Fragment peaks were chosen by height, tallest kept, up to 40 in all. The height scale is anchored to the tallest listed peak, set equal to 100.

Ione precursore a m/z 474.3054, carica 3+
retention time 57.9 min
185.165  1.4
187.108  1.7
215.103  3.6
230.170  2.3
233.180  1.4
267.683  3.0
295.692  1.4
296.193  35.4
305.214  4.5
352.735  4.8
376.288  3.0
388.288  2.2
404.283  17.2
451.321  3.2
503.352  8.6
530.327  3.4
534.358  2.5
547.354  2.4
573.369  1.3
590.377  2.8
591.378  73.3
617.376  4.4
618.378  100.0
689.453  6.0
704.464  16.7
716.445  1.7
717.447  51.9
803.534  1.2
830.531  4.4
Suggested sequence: [TMTpro]-VVDVIGT[Dehydrated]K[TMTpro]
Estimated confidence: high, 90%
PTMs: a TMTpro tag on the N-terminus, dehydration on T7 and a TMTpro tag on K8
Molecular formula: C53[13C]14H115N11[15N]4O17
Calculated monoisotopic mass: 1419.8946 Da
Explained intensity: 94%
Cleavages seen: 7 of 7
Protein match: cAMP-dependent protein kinase type II-beta regulatory subunit (Prkar2b, P31324)
Location: 286-293
Protein's organism: Mus musculus
Residues the ladder does not order: none
Matched peaks:
b3: 618.378
y3: 591.378
b4: 717.447
y3^2+: 296.193
b1: 404.283
y4: 704.464
b2: 503.352
a4: 689.453
y4^2+: 352.735
intact tag: 305.214
b5: 830.531
internal VD: 215.103
y1: 451.321
a1: 376.288
y2^2+: 267.683
y2: 534.358
internal VD-CO: 187.108
y3-H2O: 573.369
y5: 803.534

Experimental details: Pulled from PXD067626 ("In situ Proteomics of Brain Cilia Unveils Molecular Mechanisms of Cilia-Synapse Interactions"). The specimen is from Mus musculus. The sample: extract: streptavidin-enriched biotinylated proteins; fraction: fraction 7. enzyme=trypsin. Ion dissociation was performed by HCD.